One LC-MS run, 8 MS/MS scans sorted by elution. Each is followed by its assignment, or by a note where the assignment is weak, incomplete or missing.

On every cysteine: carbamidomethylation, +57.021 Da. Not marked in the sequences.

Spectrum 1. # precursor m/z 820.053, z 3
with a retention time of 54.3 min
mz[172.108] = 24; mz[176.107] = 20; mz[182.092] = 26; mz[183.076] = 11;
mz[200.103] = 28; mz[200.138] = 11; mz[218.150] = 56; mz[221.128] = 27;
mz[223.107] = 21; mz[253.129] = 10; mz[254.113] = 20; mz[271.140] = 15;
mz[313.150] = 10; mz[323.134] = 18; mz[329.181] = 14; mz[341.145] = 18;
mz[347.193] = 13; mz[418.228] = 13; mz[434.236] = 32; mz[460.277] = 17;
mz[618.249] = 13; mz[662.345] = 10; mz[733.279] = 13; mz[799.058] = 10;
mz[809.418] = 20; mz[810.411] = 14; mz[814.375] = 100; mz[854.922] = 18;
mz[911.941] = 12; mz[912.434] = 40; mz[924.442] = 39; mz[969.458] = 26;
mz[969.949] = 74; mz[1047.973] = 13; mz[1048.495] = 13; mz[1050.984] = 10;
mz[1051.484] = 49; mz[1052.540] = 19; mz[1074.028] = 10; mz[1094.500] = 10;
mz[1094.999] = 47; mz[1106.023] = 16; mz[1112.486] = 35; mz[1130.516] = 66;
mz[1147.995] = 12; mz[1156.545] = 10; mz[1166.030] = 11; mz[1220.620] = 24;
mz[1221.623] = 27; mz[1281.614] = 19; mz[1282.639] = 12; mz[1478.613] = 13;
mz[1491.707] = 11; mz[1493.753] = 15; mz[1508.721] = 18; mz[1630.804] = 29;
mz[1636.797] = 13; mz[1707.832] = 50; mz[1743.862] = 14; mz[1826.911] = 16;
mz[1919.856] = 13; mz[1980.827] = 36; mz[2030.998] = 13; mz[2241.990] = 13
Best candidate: FTDGFM(+15.99)IHSGQPAKDFIDSATR at M+1 - 65% or FTDGFM(+15.99)IHSGQ(+0.98)PAKDFIDSATR - 20%
Source protein: 40S ribosomal protein S3 (SMACR_01921, A0A8S8ZF38) | Observed mass: 2457.137 Da (M+1 peak)
Fragment assignments (first sequence): {"y4": 434.236, "y6": 662.345, "y7": 809.418, "y8": 924.442, "y9": 1052.540, "y11": 1220.620, "a2": 221.128, "y11 isotope": 1221.623}
Likely interfering peptide: QAASYDDAQNLMFREEELEAK/3 at m/z 820.04, with b2 200.103, y2 218.150, b3 271.140, y3 347.193, y4 460.277, y10 1281.614, y13 1636.797, y14 1707.832

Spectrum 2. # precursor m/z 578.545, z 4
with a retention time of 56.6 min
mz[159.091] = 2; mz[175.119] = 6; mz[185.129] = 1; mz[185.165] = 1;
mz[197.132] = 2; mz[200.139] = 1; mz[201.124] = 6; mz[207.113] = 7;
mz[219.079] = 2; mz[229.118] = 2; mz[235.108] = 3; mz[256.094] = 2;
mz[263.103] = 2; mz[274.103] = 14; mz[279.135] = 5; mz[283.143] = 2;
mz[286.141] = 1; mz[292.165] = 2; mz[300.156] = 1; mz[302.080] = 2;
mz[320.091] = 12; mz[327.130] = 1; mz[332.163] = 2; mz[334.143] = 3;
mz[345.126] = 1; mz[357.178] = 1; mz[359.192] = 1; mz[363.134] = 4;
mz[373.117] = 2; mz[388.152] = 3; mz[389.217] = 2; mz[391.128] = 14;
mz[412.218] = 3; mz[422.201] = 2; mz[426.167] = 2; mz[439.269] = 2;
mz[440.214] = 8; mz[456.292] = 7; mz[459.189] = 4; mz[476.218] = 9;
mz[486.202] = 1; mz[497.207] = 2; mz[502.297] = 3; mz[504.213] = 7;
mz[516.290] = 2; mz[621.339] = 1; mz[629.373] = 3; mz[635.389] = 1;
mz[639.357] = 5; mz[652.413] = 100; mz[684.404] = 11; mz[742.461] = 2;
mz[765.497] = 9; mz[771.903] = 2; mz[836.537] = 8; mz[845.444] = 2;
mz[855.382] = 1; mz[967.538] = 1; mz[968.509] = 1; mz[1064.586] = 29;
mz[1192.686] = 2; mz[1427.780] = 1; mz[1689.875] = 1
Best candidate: TGDIAYFDAYKPGGTIHIVDR at M+2 - 90%
Elemental formula: C105H157N27O32 | Share of listed intensity explained: 25% | Bonds covered: 8 of 20 | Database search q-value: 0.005 | Source protein: 4-coumarate-CoA ligase (SMACR_06545, A0A8S8ZSF7) | Observed mass: 2310.151 Da (M+2 peak) | Stretches of unproven order: T1-D3, I4-Y10, G13-I16, V19-D20
Fragment assignments: {"y1": 175.119, "y3": 389.217, "y4": 502.297, "y5": 639.357, "y9": 967.538, "y10": 1064.586, "y11": 1192.686, "b3": 274.103, "y5-H2O": 621.339, "b3-H2O": 256.094, "b5-H2O": 440.214, "int. GDI": 286.141, "int. DIA": 300.156, "int. FDA": 334.143, "int. GDIA": 357.178, "int. YFD": 426.167, "int. AYFD": 497.207}

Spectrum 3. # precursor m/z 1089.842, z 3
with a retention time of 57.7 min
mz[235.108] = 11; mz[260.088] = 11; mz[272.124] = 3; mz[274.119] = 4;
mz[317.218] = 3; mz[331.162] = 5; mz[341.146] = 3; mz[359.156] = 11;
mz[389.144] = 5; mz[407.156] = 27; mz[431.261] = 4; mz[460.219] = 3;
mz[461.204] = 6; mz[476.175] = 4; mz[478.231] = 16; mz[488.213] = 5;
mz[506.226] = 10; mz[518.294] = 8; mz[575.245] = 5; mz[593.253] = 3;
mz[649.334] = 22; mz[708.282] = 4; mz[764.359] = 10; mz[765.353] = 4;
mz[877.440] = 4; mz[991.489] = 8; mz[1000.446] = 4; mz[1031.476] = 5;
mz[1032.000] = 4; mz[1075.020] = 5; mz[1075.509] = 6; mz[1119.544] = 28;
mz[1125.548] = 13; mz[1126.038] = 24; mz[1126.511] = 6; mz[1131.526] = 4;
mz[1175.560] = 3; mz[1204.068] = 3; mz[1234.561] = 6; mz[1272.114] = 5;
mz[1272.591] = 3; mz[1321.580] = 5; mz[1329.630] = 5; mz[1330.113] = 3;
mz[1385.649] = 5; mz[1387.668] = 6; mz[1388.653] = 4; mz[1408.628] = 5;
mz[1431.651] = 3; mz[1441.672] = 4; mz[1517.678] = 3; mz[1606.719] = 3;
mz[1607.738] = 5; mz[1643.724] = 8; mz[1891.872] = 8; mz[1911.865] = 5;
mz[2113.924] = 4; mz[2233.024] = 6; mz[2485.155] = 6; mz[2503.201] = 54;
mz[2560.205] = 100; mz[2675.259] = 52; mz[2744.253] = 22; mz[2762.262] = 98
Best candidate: FSGDVSN(+0.98)GPGVTSGLREPTSSDGANIDMSNIGK - 60%
Observed mass: 3266.504 Da
Fragment assignments: {"y3": 317.218, "y4": 431.261, "y5": 518.294, "y6": 649.334, "y7": 764.359, "y8": 877.440, "y9": 991.489, "y11": 1119.544, "y12": 1234.561, "y13": 1321.580, "y14": 1408.628, "y16": 1606.719, "y18": 1891.872, "y21++": 1075.020, "y22++": 1125.548, "y25": 2503.201, "y26": 2560.205, "y27": 2675.259, "y28": 2762.262, "b2": 235.108, "b4": 407.156, "b5": 506.226, "b6": 593.253, "b7": 708.282, "y22-NH3": 2233.024, "y25-H2O": 2485.155, "y26-NH3++": 1272.114, "y27-NH3++": 1329.630, "y28-H2O": 2744.253, "b3-H2O": 274.119, "b4-H2O": 389.144, "b5-H2O": 488.213, "b6-H2O": 575.245, "b11-H2O": 1000.446, "a5": 478.231, "int. SGD": 260.088, "int. GDV": 272.124, "int. SGDV": 359.156}

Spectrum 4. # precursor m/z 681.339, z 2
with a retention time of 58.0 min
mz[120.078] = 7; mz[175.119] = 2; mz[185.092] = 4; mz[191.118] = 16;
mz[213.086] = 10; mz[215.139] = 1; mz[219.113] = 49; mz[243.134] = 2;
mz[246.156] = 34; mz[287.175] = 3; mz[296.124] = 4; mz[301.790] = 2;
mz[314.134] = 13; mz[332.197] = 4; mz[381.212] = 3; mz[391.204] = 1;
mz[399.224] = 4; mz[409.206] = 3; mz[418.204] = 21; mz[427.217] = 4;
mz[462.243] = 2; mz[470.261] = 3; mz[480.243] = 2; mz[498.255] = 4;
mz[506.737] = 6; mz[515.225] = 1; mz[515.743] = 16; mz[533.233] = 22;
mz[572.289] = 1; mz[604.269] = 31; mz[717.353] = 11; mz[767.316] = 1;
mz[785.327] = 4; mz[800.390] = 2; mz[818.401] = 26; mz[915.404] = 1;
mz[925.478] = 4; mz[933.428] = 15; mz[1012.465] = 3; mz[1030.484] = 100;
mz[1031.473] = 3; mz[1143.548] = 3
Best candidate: FAIPDTLAN(+0.98)GDAR - 99%
Elemental formula: C59H92N16O21 | Share of listed intensity explained: 90% | Bonds covered: 10 of 12 | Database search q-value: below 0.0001 | Source protein: Uncharacterized protein (SMACR_08786, A0A8S8ZN36) | Observed mass: 1360.663 Da | Stretches of unproven order: F1-A2, G10-D11
Fragment assignments: {"y1": 175.119, "y2": 246.156, "y4": 418.204, "y5": 533.233, "y6": 604.269, "y7": 717.353, "y8": 818.401, "y9": 933.428, "y10": 1030.484, "y10++": 515.743, "y11++": 572.289, "b2": 219.113, "b3": 332.197, "y5-H2O": 515.225, "y8-H2O": 800.390, "y10-H2O": 1012.465, "y10-H2O++": 506.737, "a2": 191.118, "int. PD-CO": 185.092, "int. PD": 213.086, "int. TL": 215.139, "int. PDT-H2O": 296.124, "int. PDT": 314.134, "int. IPDT": 427.217, "int. PDTLA": 498.255}

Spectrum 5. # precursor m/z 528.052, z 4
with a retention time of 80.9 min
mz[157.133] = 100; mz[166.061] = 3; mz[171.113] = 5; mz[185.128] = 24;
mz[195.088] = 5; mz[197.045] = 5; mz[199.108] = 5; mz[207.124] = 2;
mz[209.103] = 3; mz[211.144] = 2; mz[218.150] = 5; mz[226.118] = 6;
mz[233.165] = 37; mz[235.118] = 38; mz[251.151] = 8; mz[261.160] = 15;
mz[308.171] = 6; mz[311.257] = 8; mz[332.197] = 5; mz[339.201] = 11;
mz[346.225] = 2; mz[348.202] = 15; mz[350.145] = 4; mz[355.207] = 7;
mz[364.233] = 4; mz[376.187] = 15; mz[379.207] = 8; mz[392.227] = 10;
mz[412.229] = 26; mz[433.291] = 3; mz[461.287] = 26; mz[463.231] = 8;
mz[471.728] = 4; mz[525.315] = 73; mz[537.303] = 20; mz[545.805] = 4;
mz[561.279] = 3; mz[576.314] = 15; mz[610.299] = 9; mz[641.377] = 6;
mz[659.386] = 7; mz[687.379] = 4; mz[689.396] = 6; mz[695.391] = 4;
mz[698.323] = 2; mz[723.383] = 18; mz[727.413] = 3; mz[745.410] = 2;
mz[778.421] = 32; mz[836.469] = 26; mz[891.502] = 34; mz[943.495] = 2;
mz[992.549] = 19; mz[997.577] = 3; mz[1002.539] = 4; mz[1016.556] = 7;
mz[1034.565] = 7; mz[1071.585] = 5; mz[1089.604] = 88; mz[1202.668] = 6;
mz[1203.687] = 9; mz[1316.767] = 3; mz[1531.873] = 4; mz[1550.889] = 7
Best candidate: AIFLDPHLLPTLN(-17.03)GVLGHAK - 70%
Observed mass: 2108.179 Da
Fragment assignments: {"y2": 218.150, "y3": 355.207, "y4": 412.229, "y5": 525.315, "y8": 778.421, "y9": 891.502, "y10": 992.549, "y11": 1089.604, "b2": 185.128, "b3": 332.197, "y11-H2O": 1071.585, "y15-H2O": 1531.873, "a2": 157.133, "int. LG": 171.113, "int. GH": 195.088, "int. PT": 199.108, "int. PH-CO": 207.124, "int. HA": 209.103, "int. LP": 211.144, "int. IF-CO": 233.165, "int. PH": 235.118, "int. HL": 251.151, "int. IF": 261.160, "int. LGH": 308.171, "int. PHL": 348.202, "int. DPH": 350.145, "int. HLL": 364.233, "int. FLD": 376.187, "int. LGHA": 379.207, "int. PHLL": 461.287, "int. LDPH": 463.231, "int. PHLLPT": 659.386}

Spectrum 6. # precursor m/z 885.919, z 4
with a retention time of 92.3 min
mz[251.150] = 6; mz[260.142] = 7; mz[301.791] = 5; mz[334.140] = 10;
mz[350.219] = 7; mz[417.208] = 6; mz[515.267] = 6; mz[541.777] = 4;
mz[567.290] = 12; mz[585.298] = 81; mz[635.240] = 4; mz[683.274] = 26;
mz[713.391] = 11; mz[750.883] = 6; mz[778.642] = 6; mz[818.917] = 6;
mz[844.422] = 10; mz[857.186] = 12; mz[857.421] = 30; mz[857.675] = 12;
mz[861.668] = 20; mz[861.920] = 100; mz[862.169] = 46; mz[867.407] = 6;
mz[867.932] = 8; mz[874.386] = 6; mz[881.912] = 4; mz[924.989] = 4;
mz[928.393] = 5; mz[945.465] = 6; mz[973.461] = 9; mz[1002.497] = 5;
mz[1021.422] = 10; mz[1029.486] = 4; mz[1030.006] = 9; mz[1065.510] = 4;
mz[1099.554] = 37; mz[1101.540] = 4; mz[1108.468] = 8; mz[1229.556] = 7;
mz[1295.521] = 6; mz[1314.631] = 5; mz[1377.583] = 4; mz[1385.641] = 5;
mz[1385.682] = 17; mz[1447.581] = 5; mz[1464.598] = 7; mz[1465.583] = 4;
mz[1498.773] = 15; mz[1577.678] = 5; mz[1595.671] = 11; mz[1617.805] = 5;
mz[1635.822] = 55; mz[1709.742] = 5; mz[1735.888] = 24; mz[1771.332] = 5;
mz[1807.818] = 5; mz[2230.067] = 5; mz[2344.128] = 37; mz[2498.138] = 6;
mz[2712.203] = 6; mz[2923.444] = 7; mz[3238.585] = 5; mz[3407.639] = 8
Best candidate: GFEWDKEESWTSLIVHLATNPGTMKPAGGS(+79.97)SK - 50% or GFEWDKEESWTSLIVHLATNPGTMKPAGGSS(+79.97)K - 45%
Source protein: Uncharacterized protein (SMACR_00711, A0A8S8ZSX0) | Observed mass: 3539.647 Da
Fragment assignments (first sequence): {"y7": 683.274, "y17++": 867.407, "y19++": 973.461, "y20++": 1030.006, "b3": 334.140, "b5": 635.240, "b8": 1021.422, "b9": 1108.468, "b13": 1595.671, "b15": 1807.818, "b17++": 1029.486, "b19": 2230.067, "b20": 2344.128, "b22": 2498.138, "y5-H3PO4": 417.208, "y7-H3PO4": 585.298, "y8-H3PO4": 713.391, "y9-H3PO4": 844.422, "y10-H3PO4": 945.465, "y11-H3PO4": 1002.497, "y12-H3PO4": 1099.554, "y14-H3PO4": 1314.631, "y15-H3PO4": 1385.682, "y16-H3PO4": 1498.773, "y17-H3PO4": 1635.822, "y18-H3PO4++": 867.932, "y28-H3PO4": 2923.444, "y30-H3PO4": 3238.585, "b7-H2O": 874.386, "b11-H2O": 1377.583, "b12-H2O": 1464.598, "b12-NH3": 1465.583, "b13-H2O": 1577.678, "int. HL": 251.150, "int. MK": 260.142, "int. IVH": 350.219}

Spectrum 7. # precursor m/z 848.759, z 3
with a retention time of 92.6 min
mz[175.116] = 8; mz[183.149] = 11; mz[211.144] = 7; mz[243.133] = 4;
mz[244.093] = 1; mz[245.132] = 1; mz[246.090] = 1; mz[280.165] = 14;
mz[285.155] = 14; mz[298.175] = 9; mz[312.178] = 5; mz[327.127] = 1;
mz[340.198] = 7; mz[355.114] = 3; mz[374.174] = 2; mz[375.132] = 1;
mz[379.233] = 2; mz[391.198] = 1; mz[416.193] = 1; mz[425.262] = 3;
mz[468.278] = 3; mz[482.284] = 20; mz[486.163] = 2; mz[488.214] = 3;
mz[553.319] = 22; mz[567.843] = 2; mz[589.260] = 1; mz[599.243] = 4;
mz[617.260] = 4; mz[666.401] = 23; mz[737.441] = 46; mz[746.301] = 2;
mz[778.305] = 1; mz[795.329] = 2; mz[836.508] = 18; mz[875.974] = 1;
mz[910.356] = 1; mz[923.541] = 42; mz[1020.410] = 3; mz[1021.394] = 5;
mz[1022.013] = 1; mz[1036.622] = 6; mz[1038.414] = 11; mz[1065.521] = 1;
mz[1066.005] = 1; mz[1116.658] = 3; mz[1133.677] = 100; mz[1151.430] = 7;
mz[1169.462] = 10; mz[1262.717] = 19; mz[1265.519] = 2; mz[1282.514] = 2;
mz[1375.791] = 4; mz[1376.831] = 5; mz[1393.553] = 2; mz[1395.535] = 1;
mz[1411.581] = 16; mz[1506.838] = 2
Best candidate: IGNMSYEN(+0.98)GAMLEPLSVALAGLHR - 98%
Elemental formula: C110H178N30O35S2 | Share of listed intensity explained: 89% | Bonds covered: 18 of 23 | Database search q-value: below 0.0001 | Source protein: L-arabinitol 4-dehydrogenase (SMACR_01326, A0A8S8ZWD2) | Observed mass: 2543.255 Da | Stretches of unproven order: I1-N3, S5-E7, G9-A10
Fragment assignments: {"y1": 175.116, "y2": 312.178, "y3": 425.262, "y4": 482.284, "y5": 553.319, "y6": 666.401, "y7": 737.441, "y8": 836.508, "y9": 923.541, "y10": 1036.622, "y11": 1133.677, "y12": 1262.717, "y13": 1375.791, "y14": 1506.838, "b3": 285.155, "b4": 416.193, "b7": 795.329, "b8": 910.356, "b10": 1038.414, "b11": 1169.462, "b13": 1411.581, "y11-NH3": 1116.658, "b7-NH3": 778.305, "b10-H2O": 1020.410, "b10-NH3": 1021.394, "b12-NH3": 1265.519, "int. PL-CO": 183.149, "int. PL": 211.144, "int. LE": 243.133, "int. N(+0.98)GA": 244.093, "int. ML": 245.132, "int. NM": 246.090, "int. PLS-H2O": 280.165, "int. PLS": 298.175, "int. MLE": 374.174, "int. N(+0.98)GAM": 375.132, "int. PLSVA": 468.278}

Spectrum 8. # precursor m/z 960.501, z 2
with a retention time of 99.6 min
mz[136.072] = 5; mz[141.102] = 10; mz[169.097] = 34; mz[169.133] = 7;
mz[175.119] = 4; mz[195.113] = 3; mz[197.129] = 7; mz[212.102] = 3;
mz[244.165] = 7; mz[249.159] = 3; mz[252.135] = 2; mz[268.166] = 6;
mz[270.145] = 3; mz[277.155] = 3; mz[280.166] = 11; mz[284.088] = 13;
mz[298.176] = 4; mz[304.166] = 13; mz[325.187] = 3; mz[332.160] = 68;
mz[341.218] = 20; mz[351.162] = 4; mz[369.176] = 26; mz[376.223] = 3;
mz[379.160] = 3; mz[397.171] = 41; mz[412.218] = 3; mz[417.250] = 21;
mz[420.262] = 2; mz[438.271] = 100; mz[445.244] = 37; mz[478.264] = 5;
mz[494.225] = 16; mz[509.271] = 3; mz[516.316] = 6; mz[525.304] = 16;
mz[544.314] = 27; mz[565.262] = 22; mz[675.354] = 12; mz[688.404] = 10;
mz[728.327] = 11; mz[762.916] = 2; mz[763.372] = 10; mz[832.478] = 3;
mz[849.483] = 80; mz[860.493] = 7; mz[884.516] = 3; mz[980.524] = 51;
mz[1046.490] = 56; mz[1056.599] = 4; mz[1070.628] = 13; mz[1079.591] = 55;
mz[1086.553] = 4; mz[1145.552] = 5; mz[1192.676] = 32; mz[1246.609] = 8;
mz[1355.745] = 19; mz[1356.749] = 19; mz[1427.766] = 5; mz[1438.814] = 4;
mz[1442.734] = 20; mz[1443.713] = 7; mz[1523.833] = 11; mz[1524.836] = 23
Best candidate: EN(-17.03)GIPAYIVMPNISPPPK - 70%
Observed mass: 1918.987 Da
Fragment assignments: {"y2": 244.165, "y3": 341.218, "y4": 438.271, "y5": 525.304, "y8": 849.483, "y9": 980.524, "y10": 1079.591, "y11": 1192.676, "y12": 1355.745, "y14": 1523.833, "b3": 284.088, "b4": 397.171, "b5": 494.225, "b6": 565.262, "b7": 728.327, "y4-H2O": 420.262, "b4-H2O": 379.160, "a4": 369.176, "int. PA-CO": 141.102, "int. PA": 169.097, "int. PP": 195.113, "int. PN": 212.102, "int. YI-CO": 249.159, "int. GIP": 268.166, "int. YI": 277.155, "int. ISP-H2O": 280.166, "int. ISP": 298.176, "int. PNI": 325.187, "int. PAY": 332.160, "int. YIV": 376.223, "int. PNIS": 412.218, "int. IPAY": 445.244, "int. PNISP": 509.271, "int. PAYIV": 544.314, "int. PAYIVM": 675.354, "y12 isotope": 1356.749}

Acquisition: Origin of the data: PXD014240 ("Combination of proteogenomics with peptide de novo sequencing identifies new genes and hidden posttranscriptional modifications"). The sample is from Sordaria macrospora. Proteins were cut into peptides with trypsin.